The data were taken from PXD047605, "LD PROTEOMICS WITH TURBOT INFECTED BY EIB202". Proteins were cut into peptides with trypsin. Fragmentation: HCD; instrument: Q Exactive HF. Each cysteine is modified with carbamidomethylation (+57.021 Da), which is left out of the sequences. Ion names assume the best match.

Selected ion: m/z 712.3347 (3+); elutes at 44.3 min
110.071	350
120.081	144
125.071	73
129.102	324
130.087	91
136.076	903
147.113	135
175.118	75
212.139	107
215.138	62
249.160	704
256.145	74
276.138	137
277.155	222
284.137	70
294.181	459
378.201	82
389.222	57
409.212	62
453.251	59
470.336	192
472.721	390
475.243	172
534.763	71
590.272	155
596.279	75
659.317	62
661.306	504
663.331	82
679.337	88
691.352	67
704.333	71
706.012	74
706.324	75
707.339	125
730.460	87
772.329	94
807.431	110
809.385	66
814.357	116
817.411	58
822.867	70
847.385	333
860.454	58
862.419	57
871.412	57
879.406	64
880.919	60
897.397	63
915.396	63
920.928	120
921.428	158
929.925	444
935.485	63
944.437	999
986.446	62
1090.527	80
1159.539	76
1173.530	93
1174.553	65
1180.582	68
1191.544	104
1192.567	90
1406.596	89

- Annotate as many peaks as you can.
  110.071 imm(H); 136.076 imm(Y); 175.118 y1; 215.138 LT internal; 249.160 a2; 277.155 b2; 378.201 b3; 472.721 y7^2; 475.243 y3; 590.272 y4; 596.279 b10^2; 661.306 y5; 706.324 parent-H2O^3; 772.329 y12^2; 822.867 y13^2; 847.385 y6; 879.406 y14^2; 920.928 y15-H2O^2; 921.428 y15-H2O^2 isotope; 929.925 y15^2; 944.437 y7; 986.446 y16^2; 1159.539 y9; 1173.530 b10-H2O; 1191.544 b10; 1406.596 y11

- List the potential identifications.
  {"YLTLTHSCNTPWADNWR": "90%"}
Probable co-eluting peptide: M(+15.99)KLEADLHNMQGLVEDFK/3 at m/z 712.01, with 147.113 y1; 276.138 b2; 294.181 y2; 389.222 b3; 409.212 y3; 704.333 b6; 807.431 y7; 817.411 b7; 935.485 y8